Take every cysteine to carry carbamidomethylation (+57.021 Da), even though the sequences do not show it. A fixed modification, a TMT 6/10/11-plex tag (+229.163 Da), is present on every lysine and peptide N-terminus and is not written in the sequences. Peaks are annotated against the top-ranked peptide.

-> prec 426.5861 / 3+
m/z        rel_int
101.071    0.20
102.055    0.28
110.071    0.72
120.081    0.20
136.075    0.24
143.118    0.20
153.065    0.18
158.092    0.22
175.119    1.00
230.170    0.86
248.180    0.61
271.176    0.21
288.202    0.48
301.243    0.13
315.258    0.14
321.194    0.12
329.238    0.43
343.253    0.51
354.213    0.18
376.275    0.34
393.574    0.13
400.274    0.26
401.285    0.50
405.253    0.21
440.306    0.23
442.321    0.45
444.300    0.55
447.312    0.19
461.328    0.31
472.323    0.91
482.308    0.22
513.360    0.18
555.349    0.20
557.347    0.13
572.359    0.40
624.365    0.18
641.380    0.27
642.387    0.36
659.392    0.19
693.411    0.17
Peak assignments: 175.119 y1 +R | 288.202 y2 +I | 401.285 y3 +I | 472.323 y4 +A | 343.253 b1 +L | 444.300 b2 +T | 572.359 b3 +Q | 659.392 b4 +S | 158.092 y1-NH3 | 271.176 y2-NH3 | 642.387 y6-CH4SO | 641.380 b4-H2O | 315.258 a1 | 405.253 parent-CH4SO³⁺ | 101.071 imm Q | 230.170 cleaved tag
Top candidate: LTQSM[Oxidation]AIIR (99%)
Calculated mass: 1276.7376 Da; Error: -0.9 ppm; Backbone bonds with an ion: 8 of 8; Protein's organism: Schistosoma japonicum; Neutral mass: 1276.736 Da

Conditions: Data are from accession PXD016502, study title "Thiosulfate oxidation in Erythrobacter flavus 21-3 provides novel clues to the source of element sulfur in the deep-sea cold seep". Sampled organism(s): Qipengyuania flava. Sample conditions: strain: 21-3; genome: CP032228; material: cells; genotype: wild type; medium: 2216E marine broth in artificial seawater. Digestion was done with trypsin. Setup: Q Exactive Plus, HCD.